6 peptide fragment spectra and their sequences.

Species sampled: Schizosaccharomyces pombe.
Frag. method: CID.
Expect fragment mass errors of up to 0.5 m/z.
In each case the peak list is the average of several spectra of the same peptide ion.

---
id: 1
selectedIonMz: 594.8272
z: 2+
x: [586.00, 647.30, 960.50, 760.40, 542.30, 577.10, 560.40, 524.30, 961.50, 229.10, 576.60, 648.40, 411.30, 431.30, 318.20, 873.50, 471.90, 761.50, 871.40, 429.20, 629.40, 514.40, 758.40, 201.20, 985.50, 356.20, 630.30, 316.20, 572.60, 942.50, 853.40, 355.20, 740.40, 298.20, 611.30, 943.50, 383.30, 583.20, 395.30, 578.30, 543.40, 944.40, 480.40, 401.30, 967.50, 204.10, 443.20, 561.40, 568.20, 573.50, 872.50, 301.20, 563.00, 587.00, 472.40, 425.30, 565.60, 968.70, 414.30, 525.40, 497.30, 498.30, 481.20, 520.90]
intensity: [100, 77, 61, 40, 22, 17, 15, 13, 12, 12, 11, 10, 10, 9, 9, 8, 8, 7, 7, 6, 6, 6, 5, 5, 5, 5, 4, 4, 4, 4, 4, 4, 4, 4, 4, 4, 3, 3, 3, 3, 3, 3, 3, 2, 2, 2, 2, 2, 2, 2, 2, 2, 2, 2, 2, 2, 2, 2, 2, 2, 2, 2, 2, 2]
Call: VESLISELNGK
Probability: 0.99
Bond coverage: 8 of 10
Interpreted peaks: 586.00 precursor-H2O^2 | 647.30 y(6) | 960.50 y(9) | 760.40 y(7) | 542.30 b(5) | 560.40 y(5) | 524.30 b(5)-H2O | 961.50 y(9) 13C | 229.10 b(2) | 648.40 y(6) 13C | 411.30 b(4)-H2O | 431.30 y(4) | 318.20 y(3) | 873.50 y(8) | 761.50 y(7) 13C | 871.40 b(8) | 429.20 b(4) | 758.40 b(7) | 201.20 a(2) | 985.50 b(9) | 316.20 b(3) | 942.50 y(9)-H2O | 853.40 b(8)-H2O | 740.40 b(7)-H2O | 298.20 b(3)-H2O | 611.30 b(6)-H2O | 543.40 b(5) 13C | 401.30 a(4) | 967.50 b(9)-H2O | 204.10 y(2) | 561.40 y(5) 13C | 872.50 b(8) 13C | 301.20 y(3)-NH3 | 525.40 b(5)-H2O 13C

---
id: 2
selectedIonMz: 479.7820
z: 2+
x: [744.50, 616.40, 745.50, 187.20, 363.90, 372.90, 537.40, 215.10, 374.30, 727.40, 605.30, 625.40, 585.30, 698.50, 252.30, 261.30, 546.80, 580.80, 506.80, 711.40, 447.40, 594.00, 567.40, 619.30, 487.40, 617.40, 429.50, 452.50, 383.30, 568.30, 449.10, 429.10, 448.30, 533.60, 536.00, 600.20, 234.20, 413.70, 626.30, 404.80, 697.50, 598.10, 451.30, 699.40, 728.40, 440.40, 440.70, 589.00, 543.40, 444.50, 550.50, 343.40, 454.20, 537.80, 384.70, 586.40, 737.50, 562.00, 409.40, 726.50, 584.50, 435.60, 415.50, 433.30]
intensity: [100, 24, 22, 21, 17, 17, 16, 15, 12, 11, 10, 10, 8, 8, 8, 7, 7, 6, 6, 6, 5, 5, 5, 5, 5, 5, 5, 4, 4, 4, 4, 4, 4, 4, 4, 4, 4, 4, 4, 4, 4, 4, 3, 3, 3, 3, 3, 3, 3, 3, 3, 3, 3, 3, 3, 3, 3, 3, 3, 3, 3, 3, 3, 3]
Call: TLQEILNK
Probability: 0.99
Bond coverage: 5 of 7
Interpreted peaks: 744.50 y(6) | 616.40 y(5) | 745.50 y(6) 13C | 187.20 a(2) | 363.90 y(6)-H2O^2 | 372.90 y(6)^2 | 215.10 b(2) | 374.30 y(3) | 727.40 y(6)-NH3 | 585.30 b(5) | 698.50 b(6) | 261.30 y(2) | 567.40 b(5)-H2O | 487.40 y(4) | 617.40 y(5) 13C | 699.40 b(6) 13C | 728.40 y(6)-NH3 13C | 586.40 b(5) 13C | 726.50 y(6)-H2O

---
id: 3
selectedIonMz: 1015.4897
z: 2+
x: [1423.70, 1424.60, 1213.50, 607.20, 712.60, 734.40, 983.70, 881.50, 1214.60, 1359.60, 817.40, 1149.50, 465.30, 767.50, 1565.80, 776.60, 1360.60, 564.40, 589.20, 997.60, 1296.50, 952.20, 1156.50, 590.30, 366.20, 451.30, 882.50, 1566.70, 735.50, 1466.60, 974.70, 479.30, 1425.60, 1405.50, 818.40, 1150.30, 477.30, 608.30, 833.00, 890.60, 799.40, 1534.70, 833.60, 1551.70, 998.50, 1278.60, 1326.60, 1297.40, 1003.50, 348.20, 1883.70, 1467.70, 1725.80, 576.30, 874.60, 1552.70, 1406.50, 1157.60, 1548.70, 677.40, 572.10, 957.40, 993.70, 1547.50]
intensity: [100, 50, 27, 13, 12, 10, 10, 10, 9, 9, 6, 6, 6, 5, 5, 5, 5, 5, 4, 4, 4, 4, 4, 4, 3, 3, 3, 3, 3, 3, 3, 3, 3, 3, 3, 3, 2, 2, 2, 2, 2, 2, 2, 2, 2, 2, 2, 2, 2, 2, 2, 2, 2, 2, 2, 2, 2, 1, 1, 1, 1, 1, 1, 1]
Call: YSDLQPIGM[Oxidation]GAFGLVC[Carbamidomethyl]SAK
Probability: 0.99
Bond coverage: 12 of 18
Interpreted peaks: 1423.70 y(14) | 1424.60 y(14) 13C | 1213.50 y(12) | 607.20 b(5) | 712.60 y(14)^2 | 734.40 y(7) | 881.50 y(8) | 1214.60 y(12) 13C | 817.40 b(7) | 1149.50 b(11) | 465.30 y(4) | 767.50 y(15)-H2O^2 | 1565.80 b(15) | 776.60 y(15)^2 | 564.40 y(5) | 589.20 b(5)-H2O | 1296.50 b(12) | 1156.50 y(11) | 366.20 b(3) | 451.30 a(4) | 882.50 y(8) 13C | 1566.70 b(15) 13C | 735.50 y(7) 13C | 1466.60 b(14) | 479.30 b(4) | 818.40 b(7) 13C | 1150.30 b(11) 13C | 608.30 b(5) 13C | 833.00 y(16)^2 | 890.60 y(17)^2 | 799.40 b(7)-H2O | 1534.70 y(15)-NH3 | 1551.70 y(15) | 1278.60 b(12)-H2O | 1297.40 b(12) 13C | 1003.50 b(9)-H2O | 1467.70 b(14) 13C | 1725.80 b(16) | 1552.70 y(15) 13C | 1157.60 y(11) 13C | 677.40 y(6)

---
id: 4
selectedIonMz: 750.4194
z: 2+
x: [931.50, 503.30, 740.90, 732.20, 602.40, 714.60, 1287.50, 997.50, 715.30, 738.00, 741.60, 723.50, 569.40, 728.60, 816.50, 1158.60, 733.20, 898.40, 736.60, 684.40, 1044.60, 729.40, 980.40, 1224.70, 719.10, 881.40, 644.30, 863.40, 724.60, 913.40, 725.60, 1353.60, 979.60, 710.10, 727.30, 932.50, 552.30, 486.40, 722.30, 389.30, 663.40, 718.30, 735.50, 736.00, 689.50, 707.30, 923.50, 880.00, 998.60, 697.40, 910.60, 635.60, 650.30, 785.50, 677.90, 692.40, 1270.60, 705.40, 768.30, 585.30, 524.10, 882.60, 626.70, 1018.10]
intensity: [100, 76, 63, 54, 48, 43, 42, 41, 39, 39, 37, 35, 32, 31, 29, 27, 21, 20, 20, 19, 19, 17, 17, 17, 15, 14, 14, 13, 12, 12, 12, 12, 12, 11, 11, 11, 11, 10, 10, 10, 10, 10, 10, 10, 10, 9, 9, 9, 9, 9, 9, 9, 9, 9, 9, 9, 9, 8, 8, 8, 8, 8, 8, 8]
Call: VIENLDTLVNLEK
Probability: 0.99
Bond coverage: 11 of 12
Interpreted peaks: 931.50 y(8) | 503.30 y(4) | 602.40 y(5) | 1287.50 y(11) | 997.50 b(9) | 715.30 y(6) | 741.60 precursor-H2O^2 | 569.40 b(5) | 816.50 y(7) | 1158.60 y(10) | 898.40 b(8) | 684.40 b(6) | 1044.60 y(9) | 1224.70 b(11) | 881.40 b(8)-NH3 | 644.30 y(11)^2 | 1353.60 b(12) | 979.60 b(9)-H2O | 932.50 y(8) 13C | 552.30 b(5)-NH3 | 389.30 y(3) | 998.60 b(9) 13C | 697.40 y(6)-H2O | 785.50 b(7) | 768.30 b(7)-NH3 | 585.30 y(5)-NH3 | 882.60 b(8)-NH3 13C

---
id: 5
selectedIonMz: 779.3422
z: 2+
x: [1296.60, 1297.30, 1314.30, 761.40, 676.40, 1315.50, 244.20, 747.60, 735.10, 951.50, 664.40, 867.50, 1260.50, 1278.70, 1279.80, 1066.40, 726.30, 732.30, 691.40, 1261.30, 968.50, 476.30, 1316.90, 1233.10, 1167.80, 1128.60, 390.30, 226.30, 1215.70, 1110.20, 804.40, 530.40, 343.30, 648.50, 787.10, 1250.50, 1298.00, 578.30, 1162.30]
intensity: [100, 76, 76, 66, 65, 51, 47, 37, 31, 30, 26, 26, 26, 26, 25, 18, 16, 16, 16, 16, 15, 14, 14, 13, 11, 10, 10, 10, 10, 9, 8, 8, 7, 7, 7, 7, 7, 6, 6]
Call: STSDTDM[Oxidation]LNM[Oxidation]SVPK
Probability: 0.99
Bond coverage: 8 of 13
Interpreted peaks: 1296.60 b(12)-H2O | 1314.30 b(12) | 676.40 y(12)-H2O^2 | 1315.50 b(12) 13C | 244.20 y(2) | 951.50 y(8) | 867.50 b(8) | 1066.40 y(9) | 726.30 a(7) | 691.40 y(6) | 476.30 y(8)^2 | 1167.80 y(10) | 1128.60 b(10) | 226.30 y(2)-H2O | 1215.70 b(11) | 804.40 y(7) | 343.30 y(3)

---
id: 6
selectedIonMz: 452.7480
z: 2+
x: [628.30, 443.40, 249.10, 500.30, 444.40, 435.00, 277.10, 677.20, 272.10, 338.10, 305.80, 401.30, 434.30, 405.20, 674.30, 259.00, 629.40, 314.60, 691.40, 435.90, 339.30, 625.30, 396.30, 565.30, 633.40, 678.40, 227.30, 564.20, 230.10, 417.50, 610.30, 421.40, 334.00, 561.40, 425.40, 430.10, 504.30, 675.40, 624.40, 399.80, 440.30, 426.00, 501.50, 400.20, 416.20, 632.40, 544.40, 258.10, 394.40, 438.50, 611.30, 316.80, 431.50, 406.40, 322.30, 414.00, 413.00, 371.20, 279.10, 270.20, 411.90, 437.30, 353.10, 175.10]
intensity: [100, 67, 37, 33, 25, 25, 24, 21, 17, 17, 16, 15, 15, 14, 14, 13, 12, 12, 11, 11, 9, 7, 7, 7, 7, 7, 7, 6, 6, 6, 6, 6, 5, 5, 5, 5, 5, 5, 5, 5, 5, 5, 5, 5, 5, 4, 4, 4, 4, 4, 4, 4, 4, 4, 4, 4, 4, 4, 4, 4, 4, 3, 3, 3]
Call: YIQVEPR
Probability: 0.99
Bond coverage: 5 of 6
Interpreted peaks: 628.30 y(5) | 443.40 precursor-H2O^2 | 249.10 a(2) | 500.30 y(4) | 277.10 b(2) | 272.10 y(2) | 305.80 y(5)-H2O^2 | 401.30 y(3) | 405.20 b(3) | 629.40 y(5) 13C | 314.60 y(5)^2 | 633.40 b(5) | 610.30 y(5)-H2O | 504.30 b(4) | 406.40 b(3) 13C | 175.10 y(1)